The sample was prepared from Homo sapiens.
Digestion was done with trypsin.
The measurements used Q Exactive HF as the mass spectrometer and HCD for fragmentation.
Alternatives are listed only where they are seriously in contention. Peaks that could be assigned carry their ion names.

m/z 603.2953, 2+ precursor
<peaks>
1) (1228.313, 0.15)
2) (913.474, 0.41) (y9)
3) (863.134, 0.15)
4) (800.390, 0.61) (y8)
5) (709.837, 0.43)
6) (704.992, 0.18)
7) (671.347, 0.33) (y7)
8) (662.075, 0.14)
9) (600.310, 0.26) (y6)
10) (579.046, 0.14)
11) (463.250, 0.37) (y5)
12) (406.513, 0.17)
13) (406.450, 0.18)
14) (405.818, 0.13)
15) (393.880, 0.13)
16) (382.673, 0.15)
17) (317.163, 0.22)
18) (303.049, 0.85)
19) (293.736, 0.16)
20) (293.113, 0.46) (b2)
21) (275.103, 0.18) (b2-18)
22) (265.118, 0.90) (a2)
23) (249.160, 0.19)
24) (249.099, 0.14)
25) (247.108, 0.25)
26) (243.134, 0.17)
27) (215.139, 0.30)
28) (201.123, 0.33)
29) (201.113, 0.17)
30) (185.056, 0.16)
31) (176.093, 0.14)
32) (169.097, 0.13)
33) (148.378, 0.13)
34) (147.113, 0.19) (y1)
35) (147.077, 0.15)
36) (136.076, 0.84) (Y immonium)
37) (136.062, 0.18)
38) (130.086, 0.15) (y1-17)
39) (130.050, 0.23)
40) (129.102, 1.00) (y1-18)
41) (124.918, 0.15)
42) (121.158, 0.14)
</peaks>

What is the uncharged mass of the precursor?
1204.576 Da, which is the difference m/z − 1.00728 multiplied by 2.

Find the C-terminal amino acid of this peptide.
Lysine, i.e. K.

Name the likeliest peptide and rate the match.
EYIEAHGTGTK (prob. 0.99)

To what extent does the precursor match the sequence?
Theoretical m/z 603.2935; mass error +3.0 ppm.